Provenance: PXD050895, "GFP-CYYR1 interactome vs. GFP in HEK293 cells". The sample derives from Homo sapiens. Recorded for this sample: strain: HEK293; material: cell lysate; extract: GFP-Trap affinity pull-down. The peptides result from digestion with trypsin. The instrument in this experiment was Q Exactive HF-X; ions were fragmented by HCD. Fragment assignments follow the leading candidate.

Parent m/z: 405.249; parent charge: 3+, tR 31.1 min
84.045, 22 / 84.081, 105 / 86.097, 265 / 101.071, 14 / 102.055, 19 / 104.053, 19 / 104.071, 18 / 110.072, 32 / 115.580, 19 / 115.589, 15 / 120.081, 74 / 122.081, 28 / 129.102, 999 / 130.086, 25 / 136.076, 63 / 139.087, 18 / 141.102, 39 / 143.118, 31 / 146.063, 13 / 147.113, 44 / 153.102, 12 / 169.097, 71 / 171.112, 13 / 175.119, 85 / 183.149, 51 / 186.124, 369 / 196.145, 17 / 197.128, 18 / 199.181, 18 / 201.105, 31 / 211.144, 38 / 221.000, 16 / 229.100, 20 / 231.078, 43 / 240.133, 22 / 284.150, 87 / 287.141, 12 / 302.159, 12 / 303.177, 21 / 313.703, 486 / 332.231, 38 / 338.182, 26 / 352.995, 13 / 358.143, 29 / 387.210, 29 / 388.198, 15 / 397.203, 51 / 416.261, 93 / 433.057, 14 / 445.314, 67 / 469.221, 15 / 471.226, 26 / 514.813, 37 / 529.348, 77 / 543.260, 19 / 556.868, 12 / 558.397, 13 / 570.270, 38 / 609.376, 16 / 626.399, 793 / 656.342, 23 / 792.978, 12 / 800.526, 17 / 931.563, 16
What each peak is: imm. E-H2O 84.045, imm. K-NH3 84.081, imm. L/I 86.097, imm. E 102.055, imm. M 104.053, y1-H2O 129.102, y1-NH3 130.086, y1 147.113, b2-NH3 169.097, b2 186.124, y3 332.231, PME internal 358.143, y4 445.314, PMEL internal 471.226, y9²⁺ 514.813, b5 543.260, y5 558.397, b6 656.342, y7 800.526, y8 931.563
Likeliest peptide: GKPMELIIGKK (very high, 99%)
Theoretical neutral mass: 1212.7264 Da
Intensity explained: 46%
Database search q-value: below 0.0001
Observed mass: 1212.725 Da
Order taken from the database: G1-K2, G9-K10